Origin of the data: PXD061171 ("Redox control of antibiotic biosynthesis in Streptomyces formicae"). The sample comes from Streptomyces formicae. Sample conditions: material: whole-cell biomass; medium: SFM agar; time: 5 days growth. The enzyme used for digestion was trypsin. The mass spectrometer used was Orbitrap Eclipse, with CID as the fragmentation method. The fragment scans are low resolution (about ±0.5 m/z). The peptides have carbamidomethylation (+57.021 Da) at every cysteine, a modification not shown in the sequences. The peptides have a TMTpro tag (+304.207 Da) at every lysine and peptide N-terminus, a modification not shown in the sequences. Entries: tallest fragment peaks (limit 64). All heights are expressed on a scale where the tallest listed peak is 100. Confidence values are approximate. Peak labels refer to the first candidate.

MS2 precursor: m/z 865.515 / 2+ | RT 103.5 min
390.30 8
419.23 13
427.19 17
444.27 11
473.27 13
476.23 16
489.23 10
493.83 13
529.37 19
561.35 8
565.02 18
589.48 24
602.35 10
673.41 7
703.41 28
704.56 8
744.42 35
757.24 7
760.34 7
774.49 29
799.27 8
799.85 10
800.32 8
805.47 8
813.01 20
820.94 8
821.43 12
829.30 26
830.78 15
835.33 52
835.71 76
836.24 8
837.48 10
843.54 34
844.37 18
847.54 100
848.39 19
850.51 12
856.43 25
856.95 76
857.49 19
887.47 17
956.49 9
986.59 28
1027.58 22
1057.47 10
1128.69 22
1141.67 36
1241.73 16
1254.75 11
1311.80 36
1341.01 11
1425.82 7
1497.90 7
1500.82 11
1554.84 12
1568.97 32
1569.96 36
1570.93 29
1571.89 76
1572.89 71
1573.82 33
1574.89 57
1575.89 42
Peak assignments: 390.30 is y4, 489.23 is y5, 602.35 is y6, 673.41 is y7, 744.42 is y8, 843.54 is y9, 956.49 is y10, 1027.58 is y11, 1141.67 is y12, 1254.75 is y13, 1311.80 is y14, 419.23 is b1, 476.23 is b2, 589.48 is b3, 703.41 is b4, 774.49 is b5, 887.47 is b6, 986.59 is b7, 1128.69 is b9, 1241.73 is b10, 561.35 is a3, 856.95 is p-H2O^2, 704.56 is b4 13C, 844.37 is y9 13C
Top candidate: NGLNALVAALVASGR
Assignment confidence: 99%
PTMs: only the fixed ones
Calculated monoisotopic mass: 1729.0171 Da
Backbone bonds with an ion: 11 of 14
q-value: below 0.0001
Species: Streptomyces formicae